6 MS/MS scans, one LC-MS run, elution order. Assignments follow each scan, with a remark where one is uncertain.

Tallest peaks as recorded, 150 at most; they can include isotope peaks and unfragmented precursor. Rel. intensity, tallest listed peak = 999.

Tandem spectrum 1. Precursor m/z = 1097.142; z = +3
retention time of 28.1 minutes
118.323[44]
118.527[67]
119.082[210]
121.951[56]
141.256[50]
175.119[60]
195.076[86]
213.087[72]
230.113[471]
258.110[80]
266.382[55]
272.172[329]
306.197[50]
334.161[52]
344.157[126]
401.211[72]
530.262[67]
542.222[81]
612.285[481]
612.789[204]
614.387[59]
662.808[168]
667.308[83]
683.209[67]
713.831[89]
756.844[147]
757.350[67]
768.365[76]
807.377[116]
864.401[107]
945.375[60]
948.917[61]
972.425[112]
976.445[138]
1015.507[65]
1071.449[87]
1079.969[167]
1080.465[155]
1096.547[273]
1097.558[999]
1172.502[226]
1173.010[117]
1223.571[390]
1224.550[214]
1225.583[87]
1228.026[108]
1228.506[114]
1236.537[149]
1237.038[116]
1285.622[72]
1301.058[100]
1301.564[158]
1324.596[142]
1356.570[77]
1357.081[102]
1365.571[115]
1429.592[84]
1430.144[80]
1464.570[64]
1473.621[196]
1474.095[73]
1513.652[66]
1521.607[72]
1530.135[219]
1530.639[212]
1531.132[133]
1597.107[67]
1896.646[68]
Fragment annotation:
mz,ion
175.119,y1 +R
272.172,y2 +P
401.211,y3 +E
530.262,y4 +E
667.308,y5 +H
334.161,y5++
768.365,y6 +T
1223.571,y10
612.285,y10++
1324.596,y11 +T
662.808,y11++
756.844,y13++ +ST
807.377,y14++ +T
864.401,y15++ +N
972.425,y17++ +SE
1079.969,y19++ +SQ
1172.502,y21++ +GQ
1236.537,y22++ +Q
1301.058,y23++ +E
1429.592,y25++ +EQ
1530.135,y27++ +NS
230.113,b2 +TQ
344.157,b3 +N
945.375,b8
1071.449,y19-NH3++
1228.026,y22-NH3++
1356.570,y24-NH3++
1521.607,y27-NH3++
213.087,b2-NH3
542.222,b5-H2O
612.789,y10++ 13C
757.350,y13++ 13C
1080.465,y19++ 13C
1173.010,y21++ 13C
1237.038,y22++ 13C
1301.564,y23++ 13C
1357.081,y24-NH3++ 13C
1530.639,y27++ 13C
1531.132,y27++ 13C2
Leading candidate: TQNSEQEQGQSQSENTSTTPTQETHEEPR picked at isotope +1 (fairly confident)

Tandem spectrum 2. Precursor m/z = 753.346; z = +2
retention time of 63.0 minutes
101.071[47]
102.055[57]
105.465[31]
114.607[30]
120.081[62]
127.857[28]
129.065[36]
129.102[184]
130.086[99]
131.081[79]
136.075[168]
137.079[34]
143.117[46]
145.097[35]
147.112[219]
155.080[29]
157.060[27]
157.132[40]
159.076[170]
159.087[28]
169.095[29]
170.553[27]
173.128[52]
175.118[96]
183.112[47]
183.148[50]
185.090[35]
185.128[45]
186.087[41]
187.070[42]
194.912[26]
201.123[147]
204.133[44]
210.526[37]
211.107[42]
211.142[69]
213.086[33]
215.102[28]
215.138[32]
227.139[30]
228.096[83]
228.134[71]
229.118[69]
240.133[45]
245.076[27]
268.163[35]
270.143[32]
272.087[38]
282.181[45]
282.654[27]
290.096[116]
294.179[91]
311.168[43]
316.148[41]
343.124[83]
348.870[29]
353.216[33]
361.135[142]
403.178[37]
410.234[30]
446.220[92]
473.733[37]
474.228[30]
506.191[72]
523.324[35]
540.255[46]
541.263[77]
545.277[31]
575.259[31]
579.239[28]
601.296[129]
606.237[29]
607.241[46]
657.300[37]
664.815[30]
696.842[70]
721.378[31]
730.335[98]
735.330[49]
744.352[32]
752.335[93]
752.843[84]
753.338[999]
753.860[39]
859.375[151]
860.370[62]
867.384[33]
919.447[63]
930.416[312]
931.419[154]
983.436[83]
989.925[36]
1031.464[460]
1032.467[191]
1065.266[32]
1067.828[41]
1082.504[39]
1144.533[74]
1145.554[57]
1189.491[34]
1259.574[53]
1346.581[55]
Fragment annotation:
mz,ion
147.112,y1 +K
294.179,y2 +F
601.296,y5 +SGY
730.335,y6 +E
859.375,y7 +E
930.416,y8 +A
1031.464,y9 +T
1144.533,y10 +L
1259.574,y11 +D
159.076,b2 +AS
361.135,b4 +SD
575.259,b6 +LT
129.102,y1-H2O
130.086,y1-NH3
228.096,b3-H2O
343.124,b4-H2O
131.081,a2
752.843,p++
201.123,internal DL-CO
215.138,internal LT
229.118,internal DL
272.087,internal SSD-H2O
290.096,internal SSD
316.148,internal SDL
403.178,internal SSDL
102.055,Imm-E
120.081,Imm-F
136.075,Imm-Y
137.079,Imm-Y 13C
753.338,p++ 13C
931.419,y8 13C
1032.467,y9 13C
Leading candidate: ASSDLTAEESGYFK picked at isotope +1 (confident)

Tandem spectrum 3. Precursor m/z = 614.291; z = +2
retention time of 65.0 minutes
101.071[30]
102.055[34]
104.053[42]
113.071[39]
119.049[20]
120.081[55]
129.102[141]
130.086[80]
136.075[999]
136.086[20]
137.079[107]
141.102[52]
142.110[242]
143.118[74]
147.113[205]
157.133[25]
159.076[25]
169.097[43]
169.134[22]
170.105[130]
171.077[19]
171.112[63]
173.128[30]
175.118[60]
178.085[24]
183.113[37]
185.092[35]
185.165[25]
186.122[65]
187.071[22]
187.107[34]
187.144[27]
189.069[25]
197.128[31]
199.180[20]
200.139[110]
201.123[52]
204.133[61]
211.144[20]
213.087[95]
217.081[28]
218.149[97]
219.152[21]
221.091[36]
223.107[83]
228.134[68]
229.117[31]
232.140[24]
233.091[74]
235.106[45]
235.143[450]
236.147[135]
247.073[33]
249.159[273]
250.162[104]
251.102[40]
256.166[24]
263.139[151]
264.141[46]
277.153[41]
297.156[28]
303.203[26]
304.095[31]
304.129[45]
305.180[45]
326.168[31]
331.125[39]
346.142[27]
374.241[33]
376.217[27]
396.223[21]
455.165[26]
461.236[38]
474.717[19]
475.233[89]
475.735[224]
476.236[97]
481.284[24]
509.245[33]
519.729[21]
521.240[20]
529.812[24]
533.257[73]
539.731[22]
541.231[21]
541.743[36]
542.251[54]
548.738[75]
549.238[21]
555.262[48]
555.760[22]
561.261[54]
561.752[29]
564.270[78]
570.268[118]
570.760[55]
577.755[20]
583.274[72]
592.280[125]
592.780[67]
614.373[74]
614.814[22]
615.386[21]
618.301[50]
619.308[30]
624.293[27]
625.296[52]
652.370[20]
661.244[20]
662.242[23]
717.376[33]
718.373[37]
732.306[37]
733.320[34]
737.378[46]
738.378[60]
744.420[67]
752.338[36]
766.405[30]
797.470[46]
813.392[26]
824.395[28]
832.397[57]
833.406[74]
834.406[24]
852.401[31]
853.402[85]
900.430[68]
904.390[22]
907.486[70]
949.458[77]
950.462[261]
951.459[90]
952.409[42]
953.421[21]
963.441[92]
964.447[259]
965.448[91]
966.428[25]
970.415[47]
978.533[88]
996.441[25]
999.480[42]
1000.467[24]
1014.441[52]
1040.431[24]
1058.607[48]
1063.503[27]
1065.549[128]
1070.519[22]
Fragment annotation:
mz,ion
147.113,y1 +K
204.133,y2 +G
303.203,y3 +V
374.241,y4 +A
618.301,y6 +ED
717.376,y7 +V
832.397,y8 +D
963.441,y9 +M
263.139,b2 +YV
129.102,y1-H2O
130.086,y1-NH3
186.122,y2-H2O
187.107,y2-NH3
235.143,a2
228.134,internal AVG
346.142,internal VMD
102.055,Imm-E
104.053,Imm-M
136.075,Imm-Y
137.079,Imm-Y 13C
236.147,a2 13C
264.141,b2 13C
619.308,y6 13C
718.373,y7 13C
833.406,y8 13C
834.406,y8 13C2
964.447,y9 13C
965.448,y9 13C2
Leading candidate: YVMDVEDAVGK picked at isotope +2 (fairly confident)

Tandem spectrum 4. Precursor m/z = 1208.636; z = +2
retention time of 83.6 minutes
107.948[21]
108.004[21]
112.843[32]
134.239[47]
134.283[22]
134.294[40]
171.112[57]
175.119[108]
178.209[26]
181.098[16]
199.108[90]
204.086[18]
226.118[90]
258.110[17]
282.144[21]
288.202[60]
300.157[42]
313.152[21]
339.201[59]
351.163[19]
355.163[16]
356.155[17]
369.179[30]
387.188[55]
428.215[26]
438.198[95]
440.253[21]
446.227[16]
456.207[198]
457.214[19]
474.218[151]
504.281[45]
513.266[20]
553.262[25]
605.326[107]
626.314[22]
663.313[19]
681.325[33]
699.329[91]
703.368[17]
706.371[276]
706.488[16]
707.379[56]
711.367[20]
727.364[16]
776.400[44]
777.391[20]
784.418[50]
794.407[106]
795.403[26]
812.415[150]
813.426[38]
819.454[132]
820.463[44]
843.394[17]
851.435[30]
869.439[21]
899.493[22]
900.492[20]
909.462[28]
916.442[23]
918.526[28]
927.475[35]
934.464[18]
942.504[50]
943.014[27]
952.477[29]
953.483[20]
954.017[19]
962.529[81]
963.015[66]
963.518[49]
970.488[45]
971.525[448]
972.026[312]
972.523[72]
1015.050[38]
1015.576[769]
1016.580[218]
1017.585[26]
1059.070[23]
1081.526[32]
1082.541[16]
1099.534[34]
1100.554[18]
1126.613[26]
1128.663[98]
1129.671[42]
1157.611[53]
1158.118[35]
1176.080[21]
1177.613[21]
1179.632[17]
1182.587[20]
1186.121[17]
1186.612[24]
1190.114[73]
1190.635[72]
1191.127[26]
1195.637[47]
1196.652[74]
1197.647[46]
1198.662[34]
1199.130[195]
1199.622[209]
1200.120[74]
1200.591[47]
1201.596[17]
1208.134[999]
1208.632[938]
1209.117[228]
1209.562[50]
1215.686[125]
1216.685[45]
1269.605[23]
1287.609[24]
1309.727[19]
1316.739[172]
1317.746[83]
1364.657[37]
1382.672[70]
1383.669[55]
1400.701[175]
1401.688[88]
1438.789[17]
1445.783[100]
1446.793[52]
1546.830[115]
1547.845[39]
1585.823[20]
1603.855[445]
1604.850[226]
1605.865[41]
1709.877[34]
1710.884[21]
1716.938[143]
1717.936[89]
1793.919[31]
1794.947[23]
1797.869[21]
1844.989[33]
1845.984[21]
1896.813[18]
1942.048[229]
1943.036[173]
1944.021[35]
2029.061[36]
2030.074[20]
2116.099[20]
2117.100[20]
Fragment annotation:
mz,ion
175.119,y1 +R
288.202,y2 +L
504.281,y4 +SE
605.326,y5 +T
706.371,y6 +T
819.454,y7 +I
918.526,y8 +V
1015.576,y9 +P
1128.663,y10 +L
1215.686,y11 +S
1316.739,y12 +T
1445.783,y13 +E
1546.830,y14 +T
1603.855,y15 +G
1716.938,y16 +L
1844.989,y17 +Q
1942.048,y18 +P
971.525,y18++
2029.061,y19 +S
1015.050,y19++
2116.099,y20 +S
1157.611,y22++ +PT
199.108,b2 +TP
300.157,b3 +T
387.188,b4 +S
474.218,b5 +S
699.329,b7 +PQ
812.415,b8 +L
869.439,b9 +G
970.488,b10 +T
1099.534,b11 +E
1200.591,b12 +T
1287.609,b13 +S
1400.701,b14 +L
1709.877,b17 +PVI
1585.823,y15-H2O
962.529,y18-H2O++
963.015,y18-NH3++
1100.554,y21-NH3++
181.098,b2-H2O
282.144,b3-H2O
369.179,b4-H2O
456.207,b5-H2O
553.262,b6-H2O
681.325,b7-H2O
794.407,b8-H2O
851.435,b9-H2O
952.477,b10-H2O
1081.526,b11-H2O
1269.605,b13-H2O
1382.672,b14-H2O
1793.919,b18-NH3
171.112,a2
446.227,a5
784.418,a8
1199.130,p-H2O++
1208.134,p++
226.118,internal PQ
313.152,internal SPQ
339.201,internal PQL
626.314,internal PQLGTE
457.214,b5-H2O 13C
707.379,y6 13C
820.463,y7 13C
953.483,b10-H2O 13C
963.518,y18-NH3++ 13C
972.026,y18++ 13C
972.523,y18++ 13C2
1016.580,y9 13C
1017.585,y9 13C2
1129.671,y10 13C
1158.118,y22++ 13C
1199.622,p-H2O++ 13C
1200.120,p-H2O++ 13C2
1201.596,b12 13C
1208.632,p++ 13C
1216.685,y11 13C
1317.746,y12 13C
1383.669,b14-H2O 13C
1446.793,y13 13C
1547.845,y14 13C
1604.850,y15 13C
1605.865,y15 13C2
1710.884,b17 13C
1717.936,y16 13C
1845.984,y17 13C
1943.036,y18 13C
2030.074,y19 13C
2117.100,y20 13C
Leading candidate: TPTSSPQLGTETSLPVITTSELR picked at isotope +1 (confident)

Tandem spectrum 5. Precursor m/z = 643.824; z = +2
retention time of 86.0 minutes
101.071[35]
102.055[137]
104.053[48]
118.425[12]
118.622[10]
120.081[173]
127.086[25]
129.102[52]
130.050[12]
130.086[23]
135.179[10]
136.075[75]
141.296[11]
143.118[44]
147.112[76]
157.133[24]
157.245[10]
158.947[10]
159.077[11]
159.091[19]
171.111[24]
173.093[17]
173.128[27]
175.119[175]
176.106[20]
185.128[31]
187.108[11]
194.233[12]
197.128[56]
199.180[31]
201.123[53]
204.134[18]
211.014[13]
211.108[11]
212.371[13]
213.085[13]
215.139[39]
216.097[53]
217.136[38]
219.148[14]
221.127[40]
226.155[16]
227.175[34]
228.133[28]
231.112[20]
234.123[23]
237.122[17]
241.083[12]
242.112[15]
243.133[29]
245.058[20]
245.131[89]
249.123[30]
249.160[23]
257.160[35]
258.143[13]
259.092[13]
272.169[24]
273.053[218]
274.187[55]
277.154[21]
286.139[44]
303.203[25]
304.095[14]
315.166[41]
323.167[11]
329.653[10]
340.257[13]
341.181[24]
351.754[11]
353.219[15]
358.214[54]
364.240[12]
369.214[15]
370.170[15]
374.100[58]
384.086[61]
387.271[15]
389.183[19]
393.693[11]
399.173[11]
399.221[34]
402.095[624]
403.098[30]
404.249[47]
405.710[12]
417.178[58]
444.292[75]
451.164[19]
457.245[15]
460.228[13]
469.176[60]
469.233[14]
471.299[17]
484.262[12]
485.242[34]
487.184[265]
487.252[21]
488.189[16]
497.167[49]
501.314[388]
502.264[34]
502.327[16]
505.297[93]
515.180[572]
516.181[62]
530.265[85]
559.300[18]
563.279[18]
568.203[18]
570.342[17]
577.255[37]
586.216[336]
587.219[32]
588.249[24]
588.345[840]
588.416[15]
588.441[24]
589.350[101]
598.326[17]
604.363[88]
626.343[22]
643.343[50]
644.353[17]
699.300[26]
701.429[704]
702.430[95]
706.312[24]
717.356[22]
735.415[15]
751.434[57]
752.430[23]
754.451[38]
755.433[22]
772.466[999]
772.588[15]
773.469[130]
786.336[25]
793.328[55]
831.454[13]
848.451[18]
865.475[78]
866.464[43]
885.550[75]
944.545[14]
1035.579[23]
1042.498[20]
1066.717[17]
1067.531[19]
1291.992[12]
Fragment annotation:
mz,ion
175.119,y1 +R
274.187,y2 +V
387.271,y3 +L
444.292,y4 +G
501.314,y5 +G
588.345,y6 +S
701.429,y7 +L
772.466,y8 +A
885.550,y9 +I
273.053,b2 +C(pyrocam)E
402.095,b3 +E
515.180,b4 +I
586.216,b5 +A
699.300,b6 +L
786.336,b7 +S
257.160,y2-NH3
754.451,y8-H2O
755.433,y8-NH3
384.086,b3-H2O
497.167,b4-H2O
568.203,b5-H2O
245.058,a2
374.100,a3
487.184,a4
143.118,internal GL-CO
157.133,internal IA-CO
171.111,internal GL
173.128,internal LS-CO
185.128,internal IA
201.123,internal LS
215.139,internal EI-CO
228.133,internal GGL
241.083,internal EE-H2O
243.133,internal EI
258.143,internal LSG
259.092,internal EE
315.166,internal LSGG
102.055,Imm-E
403.098,b3 13C
488.189,a4 13C
516.181,b4 13C
587.219,b5 13C
589.350,y6 13C
702.430,y7 13C
773.469,y8 13C
Leading candidate: C(pyrocam)EEIALSGGLVR (leaning)

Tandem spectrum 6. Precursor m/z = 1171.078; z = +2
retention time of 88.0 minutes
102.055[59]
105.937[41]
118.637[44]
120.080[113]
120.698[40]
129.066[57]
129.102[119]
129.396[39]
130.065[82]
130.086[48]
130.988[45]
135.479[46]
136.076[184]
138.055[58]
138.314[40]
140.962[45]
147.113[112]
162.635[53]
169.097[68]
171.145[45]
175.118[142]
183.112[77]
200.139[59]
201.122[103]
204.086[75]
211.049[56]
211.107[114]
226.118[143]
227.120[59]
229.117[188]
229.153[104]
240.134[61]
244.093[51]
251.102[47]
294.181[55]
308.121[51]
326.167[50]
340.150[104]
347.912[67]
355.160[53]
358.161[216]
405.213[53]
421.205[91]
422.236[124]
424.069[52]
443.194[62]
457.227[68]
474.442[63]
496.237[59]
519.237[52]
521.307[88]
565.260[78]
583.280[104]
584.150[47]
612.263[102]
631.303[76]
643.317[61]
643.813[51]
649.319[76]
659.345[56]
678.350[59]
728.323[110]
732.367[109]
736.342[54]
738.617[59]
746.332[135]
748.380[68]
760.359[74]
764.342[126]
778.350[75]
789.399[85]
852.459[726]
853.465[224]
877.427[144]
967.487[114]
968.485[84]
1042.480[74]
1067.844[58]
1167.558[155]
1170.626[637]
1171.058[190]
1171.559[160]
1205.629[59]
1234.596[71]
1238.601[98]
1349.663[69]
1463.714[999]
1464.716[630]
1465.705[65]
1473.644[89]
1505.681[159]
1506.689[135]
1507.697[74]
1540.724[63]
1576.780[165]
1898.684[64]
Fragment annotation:
mz,ion
147.113,y1 +K
294.181,y2 +F
422.236,y3 +Q
521.307,y4 +V
852.459,y7 +PSF
967.487,y8 +D
1167.558,y10 +AE
1238.601,y11 +A
1463.714,y13 +PQ
732.367,y13++
1576.780,y14 +L
229.117,b2 +EV
358.161,b3 +E
457.227,b4 +V
764.342,b7 +GSY
877.427,b8 +L
129.102,y1-H2O
130.086,y1-NH3
405.213,y3-NH3
211.107,b2-H2O
340.150,b3-H2O
496.237,b5-H2O
746.332,b7-H2O
102.055,a1
201.122,a2
226.118,internal PQ
251.102,internal SY
308.121,internal GSY
421.205,internal GSYL
612.263,internal PQAAED
120.080,Imm-F
136.076,Imm-Y
853.465,y7 13C
968.485,y8 13C
1464.716,y13 13C
Leading candidate: EVEVGSYLPQAAEDPSFVQFK picked at isotope +1 (confident)

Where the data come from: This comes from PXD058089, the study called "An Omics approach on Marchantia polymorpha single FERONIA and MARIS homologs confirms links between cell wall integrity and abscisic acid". organism=Marchantia polymorpha. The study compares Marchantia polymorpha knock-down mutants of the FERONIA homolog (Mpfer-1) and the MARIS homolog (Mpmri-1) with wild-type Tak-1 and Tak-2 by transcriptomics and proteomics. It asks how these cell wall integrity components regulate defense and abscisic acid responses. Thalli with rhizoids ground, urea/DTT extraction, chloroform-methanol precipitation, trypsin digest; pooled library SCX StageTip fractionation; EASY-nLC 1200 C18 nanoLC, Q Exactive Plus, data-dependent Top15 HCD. Sample conditions: run type: fraction series; material: thallus with rhizoids; pooled conditions: Tak-1, Tak-2, Mpfer-1, Mpmri-1; extract: strong cation exchange fractionation; fraction: SCX fraction 5. Protein digestion was performed with trypsin. These are HCD spectra acquired on Q Exactive Plus.